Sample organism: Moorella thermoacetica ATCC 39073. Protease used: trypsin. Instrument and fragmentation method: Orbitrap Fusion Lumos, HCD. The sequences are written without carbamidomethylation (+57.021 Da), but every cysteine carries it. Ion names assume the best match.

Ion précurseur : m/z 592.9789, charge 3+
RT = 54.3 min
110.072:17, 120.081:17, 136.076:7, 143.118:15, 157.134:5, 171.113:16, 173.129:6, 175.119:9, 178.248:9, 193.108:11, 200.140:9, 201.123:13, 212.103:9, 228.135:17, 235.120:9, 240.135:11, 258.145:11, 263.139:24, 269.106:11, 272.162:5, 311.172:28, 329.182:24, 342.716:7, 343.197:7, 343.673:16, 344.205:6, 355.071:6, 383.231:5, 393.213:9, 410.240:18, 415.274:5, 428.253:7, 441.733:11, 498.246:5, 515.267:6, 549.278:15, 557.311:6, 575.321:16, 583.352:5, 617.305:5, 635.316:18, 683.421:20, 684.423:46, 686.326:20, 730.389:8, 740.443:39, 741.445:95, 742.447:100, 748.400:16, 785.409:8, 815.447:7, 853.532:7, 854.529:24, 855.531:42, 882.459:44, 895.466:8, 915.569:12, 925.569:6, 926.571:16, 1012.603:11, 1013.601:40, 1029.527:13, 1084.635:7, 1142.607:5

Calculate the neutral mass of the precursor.
1775.915 Da = 3 × (m/z − 1.00728).

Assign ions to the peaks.
y1 175.119 | y4 549.278 | y5^2+ 343.673 | y6 785.409 | y7 882.459 | y7^2+ 441.733 | y8 1029.527 | y8^2+ 515.267 | y9 1142.607 | b2 235.120 | b6 635.316 | b7 748.400 | b8 895.466 | b6-H2O 617.305 | b7-H2O 730.389 | immonium H 110.072 | immonium F 120.081 | immonium Y 136.076

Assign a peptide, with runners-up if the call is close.
HPDTALIFPVHYNPR (0.99)

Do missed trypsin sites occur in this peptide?
No missed sites.

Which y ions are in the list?
y1, y4, y5, y6, y7, y8 and y9.

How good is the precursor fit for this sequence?
The calculated m/z equals 592.9775; accordingly, the error equals +2.3 ppm.